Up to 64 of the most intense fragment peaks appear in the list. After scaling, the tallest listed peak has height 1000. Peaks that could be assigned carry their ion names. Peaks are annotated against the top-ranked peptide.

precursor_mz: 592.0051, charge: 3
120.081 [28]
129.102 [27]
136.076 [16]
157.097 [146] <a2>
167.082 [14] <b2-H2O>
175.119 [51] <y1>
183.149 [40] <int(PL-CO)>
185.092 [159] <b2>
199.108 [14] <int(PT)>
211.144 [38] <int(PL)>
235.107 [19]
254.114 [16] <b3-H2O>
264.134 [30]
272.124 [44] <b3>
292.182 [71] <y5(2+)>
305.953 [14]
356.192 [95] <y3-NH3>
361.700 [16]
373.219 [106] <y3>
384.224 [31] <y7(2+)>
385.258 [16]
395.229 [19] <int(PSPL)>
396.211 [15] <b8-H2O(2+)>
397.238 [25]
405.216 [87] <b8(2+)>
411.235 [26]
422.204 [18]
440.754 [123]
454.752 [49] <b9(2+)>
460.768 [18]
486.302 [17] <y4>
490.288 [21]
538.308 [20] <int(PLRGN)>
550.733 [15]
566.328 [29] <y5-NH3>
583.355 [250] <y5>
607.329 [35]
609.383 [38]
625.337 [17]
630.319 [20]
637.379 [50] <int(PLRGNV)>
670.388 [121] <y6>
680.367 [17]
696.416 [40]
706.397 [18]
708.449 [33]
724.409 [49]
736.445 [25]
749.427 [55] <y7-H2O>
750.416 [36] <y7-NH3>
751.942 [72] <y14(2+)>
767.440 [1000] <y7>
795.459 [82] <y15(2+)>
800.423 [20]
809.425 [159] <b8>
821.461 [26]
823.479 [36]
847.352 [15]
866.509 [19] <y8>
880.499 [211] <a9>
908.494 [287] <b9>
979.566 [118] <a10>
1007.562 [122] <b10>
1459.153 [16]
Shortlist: {"SPSPLRGNVVPSPLPTR": "99%"}
Mods: none
Molecular formula: C78H132N24O23
Calculated mass: 1772.9897 Da
Bonds covered: 10 of 16
From protein: Calcium-regulated heat-stable protein 1 (CARHSP1, Q9Y2V2)
Taxon: Homo sapiens
Order not shown by the fragments: S1-P2, P4-N8, P15-T16

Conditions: The analysed material came from Homo sapiens. Sample details: clinical group: histologically normal; time: adult; material: gallbladder; extract: basic reversed-phase peptide fractionation; method: basic reversed-phase fractionation, LTQ Orbitrap Elite; fraction: 15. The digestion used trypsin. Fragmentation method: HCD.